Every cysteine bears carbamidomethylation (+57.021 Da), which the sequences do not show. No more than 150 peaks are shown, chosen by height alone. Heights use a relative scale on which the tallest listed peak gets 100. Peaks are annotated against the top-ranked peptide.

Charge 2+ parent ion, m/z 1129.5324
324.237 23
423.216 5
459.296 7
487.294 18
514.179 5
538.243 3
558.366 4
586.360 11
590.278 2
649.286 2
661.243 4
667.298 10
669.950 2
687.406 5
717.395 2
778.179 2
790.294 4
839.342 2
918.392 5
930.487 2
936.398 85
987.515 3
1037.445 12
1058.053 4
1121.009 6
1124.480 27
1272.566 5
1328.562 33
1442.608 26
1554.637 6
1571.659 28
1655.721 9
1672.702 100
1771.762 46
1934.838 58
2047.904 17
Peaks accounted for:
- y3 +FEK, 423.216
- y4 +D, 538.243
- y5 +E, 667.298
- y7 +GD, 839.342
- y8 +P, 936.398
- y9 +T, 1037.445
- y10 +S, 1124.480
- y12 +GF, 1328.562
- y13 +N, 1442.608
- y14 +E, 1571.659
- y15 +T, 1672.702
- y16 +V, 1771.762
- y17 +Y, 1934.838
- y18 +I, 2047.904
- b4, 487.294
- b5 +V, 586.360
- b6 +T, 687.406
- b8 +EN, 930.487
- b9 +G, 987.515
- y5-H2O, 649.286
- y8-H2O, 918.392
- y14-NH3, 1554.637
- a4, 459.296
- a5, 558.366
- precursor-NH3²⁺, 1121.009
- PGDED internal, 514.179
- PGDEDF internal, 661.243
Proposed peptide: PLIYVTENGFSTPGDEDFEK
ID confidence: firm
Other possibilities: none close
Modified residues: none
Calculated mass: 2257.0427 Da
Mass error: +3.4 ppm
Backbone bonds with an ion: 15 of 19
Observed mass: 2257.050 Da
Residues the ladder does not order: P1-L2, G14-D15, F18-K20

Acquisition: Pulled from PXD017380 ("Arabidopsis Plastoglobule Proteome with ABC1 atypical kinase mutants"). Sample origin: Arabidopsis thaliana. Sample details: strain: Col-0; time: 2.5 weeks growth; medium: soil, 16 hour photoperiod. Protein digestion was performed with trypsin. Instrument: Q Exactive.